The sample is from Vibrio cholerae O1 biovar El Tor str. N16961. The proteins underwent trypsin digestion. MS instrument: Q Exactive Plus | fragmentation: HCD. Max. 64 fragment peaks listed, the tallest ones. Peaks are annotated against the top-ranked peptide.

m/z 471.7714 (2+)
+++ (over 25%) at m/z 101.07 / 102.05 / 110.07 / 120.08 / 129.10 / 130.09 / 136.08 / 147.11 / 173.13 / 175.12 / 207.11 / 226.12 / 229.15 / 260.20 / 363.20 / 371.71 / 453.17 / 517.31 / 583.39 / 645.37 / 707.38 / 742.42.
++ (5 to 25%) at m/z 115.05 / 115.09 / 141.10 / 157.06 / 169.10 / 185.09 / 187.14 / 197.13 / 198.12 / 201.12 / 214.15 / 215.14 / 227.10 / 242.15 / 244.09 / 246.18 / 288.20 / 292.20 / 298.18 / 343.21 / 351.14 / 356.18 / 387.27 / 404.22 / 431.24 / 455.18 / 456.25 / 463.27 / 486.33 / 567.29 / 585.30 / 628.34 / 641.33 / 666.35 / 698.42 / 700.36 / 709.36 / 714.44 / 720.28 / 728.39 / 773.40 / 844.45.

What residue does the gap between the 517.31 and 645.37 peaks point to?
The residue mass of glutamine (Q) is 128.06, which matches the gap of 128.06.

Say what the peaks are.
{"742.42": "y6", "517.31": "y4", "371.71": "y6 2+", "645.37": "y5", "175.12": "y1", "173.13": "a2", "363.20": "y6-NH3 2+", "101.07": "immonium Q", "404.22": "y3", "201.12": "b2", "298.18": "b3", "628.34": "y5-NH3"}

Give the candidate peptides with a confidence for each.
LSPQLTQR (confidence 0.99)

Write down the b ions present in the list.
b2 and b3.

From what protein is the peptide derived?
ABC-type transport auxiliary lipoprotein component domain-containing protein (VC_1755, Q9KR87), residues 84 to 91.

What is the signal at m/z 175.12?
m/z 175.12 is y1: the last residue (R), charge 1+.